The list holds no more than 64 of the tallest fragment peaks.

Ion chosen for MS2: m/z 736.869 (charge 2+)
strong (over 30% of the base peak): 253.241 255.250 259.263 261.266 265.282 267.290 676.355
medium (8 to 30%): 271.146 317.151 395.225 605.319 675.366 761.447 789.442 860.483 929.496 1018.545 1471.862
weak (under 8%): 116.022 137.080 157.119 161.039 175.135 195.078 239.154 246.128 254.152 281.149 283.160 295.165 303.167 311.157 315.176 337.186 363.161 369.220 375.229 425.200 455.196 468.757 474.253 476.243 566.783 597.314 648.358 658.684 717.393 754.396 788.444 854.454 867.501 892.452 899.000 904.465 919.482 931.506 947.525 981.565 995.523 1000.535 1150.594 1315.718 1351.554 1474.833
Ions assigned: y2 at 295.165; y3 at 455.196; b3 at 605.319; b4 at 676.355; a5 at 761.447; b5 at 789.442; b6 at 860.483; b7-H2O at 929.496; b7 at 947.525; b8-H2O at 1000.535; b8 at 1018.545
Match: (+304.21)-ANDAIASAC(+57.02)LY
Probability correct: 0.99
Alternatives: none found
Modifications: a TMTpro tag on the N-terminus and carbamidomethylation on C9
Monoisotopic mass: 1471.7302 Da
Bonds covered: 7 of 10
Stretches of unproven order: A1-D3, L10-Y11

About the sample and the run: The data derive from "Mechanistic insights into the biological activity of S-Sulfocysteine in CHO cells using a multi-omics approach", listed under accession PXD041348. The sample material stems from Cricetulus griseus. Conditions of this sample: run type: fraction series; strain: CHO-K1 GS; material: cells; extract: tryptic peptides, high pH reversed-phase fraction; fraction: fraction 2. The proteins had been digested by trypsin. The instrument used was timsTOF Pro.